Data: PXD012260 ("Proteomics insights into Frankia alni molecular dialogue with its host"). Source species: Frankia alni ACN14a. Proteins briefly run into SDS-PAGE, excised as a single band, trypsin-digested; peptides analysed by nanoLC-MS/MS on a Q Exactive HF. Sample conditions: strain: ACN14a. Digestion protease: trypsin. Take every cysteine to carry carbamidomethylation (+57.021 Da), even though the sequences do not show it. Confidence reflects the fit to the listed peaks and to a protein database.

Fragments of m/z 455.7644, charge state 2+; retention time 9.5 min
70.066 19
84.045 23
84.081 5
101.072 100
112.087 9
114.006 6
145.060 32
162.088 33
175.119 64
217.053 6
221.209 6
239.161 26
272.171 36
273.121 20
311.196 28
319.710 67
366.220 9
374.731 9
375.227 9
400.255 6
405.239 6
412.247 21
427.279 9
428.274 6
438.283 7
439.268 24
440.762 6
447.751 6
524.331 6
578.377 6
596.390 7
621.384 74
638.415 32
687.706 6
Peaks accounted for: {"y1 +R": 175.12, "y2 +P": 272.17, "y3 +R": 428.27, "y5 +PL": 638.42, "y5^2": 319.71, "y7^2 +GQ": 412.25, "b2 +SG": 145.06, "b3 +Q": 273.12, "y4-NH3": 524.33, "y5-NH3": 621.38, "y5-NH3^2": 311.20, "y6-NH3^2": 375.23, "imm P": 70.07, "imm Q-NH3": 84.05, "imm Q": 101.07, "imm R-NH3": 112.09}
Hits:
* SGQPLRPR | 0.99
Modifications: none
Chemical formula: C38H67N15O11
Monoisotopic mass: 909.5144 Da
Error: -0.2 ppm
Backbone bonds with an ion: 6 of 7
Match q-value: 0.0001
Protein: Cyclopropane-fatty-acyl-phospholipid synthase (cfa, Q0RHH6)
Protein's organism: Frankia alni
Observed mass: 909.514 Da